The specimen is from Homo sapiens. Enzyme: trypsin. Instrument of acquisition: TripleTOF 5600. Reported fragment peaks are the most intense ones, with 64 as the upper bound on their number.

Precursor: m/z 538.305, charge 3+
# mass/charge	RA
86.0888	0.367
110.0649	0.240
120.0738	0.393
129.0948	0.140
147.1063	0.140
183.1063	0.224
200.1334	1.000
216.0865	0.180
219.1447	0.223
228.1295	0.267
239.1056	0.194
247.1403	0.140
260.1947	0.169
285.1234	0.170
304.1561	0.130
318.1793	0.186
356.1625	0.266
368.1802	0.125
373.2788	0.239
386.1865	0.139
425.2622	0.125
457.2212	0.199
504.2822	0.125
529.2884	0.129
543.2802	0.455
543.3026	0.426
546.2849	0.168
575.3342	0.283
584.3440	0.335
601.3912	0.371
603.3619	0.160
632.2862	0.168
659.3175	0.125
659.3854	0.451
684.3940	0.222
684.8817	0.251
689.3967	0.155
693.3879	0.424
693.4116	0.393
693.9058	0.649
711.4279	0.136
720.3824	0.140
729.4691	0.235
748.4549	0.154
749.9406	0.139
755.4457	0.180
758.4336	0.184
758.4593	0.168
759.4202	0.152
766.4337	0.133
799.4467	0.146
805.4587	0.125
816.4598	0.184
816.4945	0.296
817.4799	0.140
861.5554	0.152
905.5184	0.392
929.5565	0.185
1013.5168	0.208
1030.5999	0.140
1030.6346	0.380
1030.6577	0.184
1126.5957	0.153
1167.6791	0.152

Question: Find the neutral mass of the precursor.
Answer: The m/z less the proton mass (1.00728), all multiplied by 3, is 1611.893 Da.

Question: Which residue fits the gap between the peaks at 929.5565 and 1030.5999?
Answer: Gap 101.0434: threonine (T), residue mass 101.0477.

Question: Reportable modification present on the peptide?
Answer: None to report.

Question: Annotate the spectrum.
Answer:
- 260.1947: y2 +LK
- 373.2788: y3 +L
- 601.3912: y5 +EV
- 816.4945: y7 +SQ
- 929.5565: y8 +L
- 1030.5999: y9 +T
- 1167.6791: y10 +H
- 584.3440: y10²⁺
- 693.3879: y12²⁺ +AF
- 749.9406: y13²⁺ +L
- 711.4279: y6-H2O
- 799.4467: y7-NH3
- 575.3342: y10-H2O²⁺
- 684.3940: y12-H2O²⁺
- 684.8817: y12-NH3²⁺
- 457.2212: AFHT internal

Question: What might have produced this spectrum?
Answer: NLAFHTLSQEVLLK, probability 0.99

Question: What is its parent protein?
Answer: Armadillo-like helical domain-containing protein 3 (ARMH3, Q5T2E6), residues 670 to 683.